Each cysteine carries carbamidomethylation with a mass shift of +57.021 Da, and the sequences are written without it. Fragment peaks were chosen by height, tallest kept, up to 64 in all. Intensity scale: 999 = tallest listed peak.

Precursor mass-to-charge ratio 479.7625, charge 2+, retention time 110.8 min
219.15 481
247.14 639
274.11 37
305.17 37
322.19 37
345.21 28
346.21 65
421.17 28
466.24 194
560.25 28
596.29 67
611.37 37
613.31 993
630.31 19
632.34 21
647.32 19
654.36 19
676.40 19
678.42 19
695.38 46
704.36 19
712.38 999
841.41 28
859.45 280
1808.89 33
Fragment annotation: 219.15 = a2 | 247.14 = b2 | 322.19 = y2 | 346.21 = b3 | 466.24 = y4 | 596.29 = y5-NH3 | 613.31 = y5 | 712.38 = y6 | 859.45 = y7
Top hit: VFVFGSFR
Assignment confidence: 99%
Other candidates: nothing close
Monoisotopic mass: 957.5072 Da | Precursor error: +3.3 ppm | Bonds covered: 5 of 7 | Neutral mass: 957.510 Da | Residues whose order the peaks leave open: G5-S6, F7-R8

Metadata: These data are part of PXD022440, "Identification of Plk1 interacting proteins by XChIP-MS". The sample originates from Xenopus laevis. Experimental condition: material: chromatin immunoprecipitate from sperm nuclei replicated in egg extract; extract: formaldehyde cross-linked chromatin immunoprecipitation, in-gel tryptic digest. Proteolysis: trypsin. Measurements were performed with TripleTOF 4600 as the instrument.